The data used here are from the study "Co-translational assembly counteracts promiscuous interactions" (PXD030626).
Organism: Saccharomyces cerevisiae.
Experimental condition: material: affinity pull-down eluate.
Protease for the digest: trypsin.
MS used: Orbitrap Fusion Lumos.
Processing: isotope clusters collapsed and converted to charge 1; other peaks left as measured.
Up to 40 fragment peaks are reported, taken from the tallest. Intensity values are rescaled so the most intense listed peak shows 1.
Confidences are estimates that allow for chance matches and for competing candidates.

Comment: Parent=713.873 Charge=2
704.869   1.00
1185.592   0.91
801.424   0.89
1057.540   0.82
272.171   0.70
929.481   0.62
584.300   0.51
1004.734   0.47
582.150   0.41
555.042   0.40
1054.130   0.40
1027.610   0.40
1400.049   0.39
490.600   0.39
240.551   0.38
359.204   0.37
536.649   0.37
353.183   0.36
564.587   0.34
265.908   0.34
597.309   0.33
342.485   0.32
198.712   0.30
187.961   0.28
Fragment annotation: y(2) +PR = 272.171, y(3) +S = 359.204, y(7) = 801.424, y(8) +Q = 929.481, y(9) +Q = 1057.540, y(10) +Q = 1185.592, y(10)-H2O 2+ = 584.300, b(3)-NH3 = 353.183, parent-H2O 2+ = 704.869
Proposed peptides:
  QLQQQQNSLSPR (very high, 99%)
Mods: none
Elemental formula: C58H99N21O21
Calculated monoisotopic mass: 1425.7324 Da
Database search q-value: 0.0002
Protein: Regulatory protein MIG1 (MIG1, P27705)
Residues: 255-266
Protein's organism: Saccharomyces cerevisiae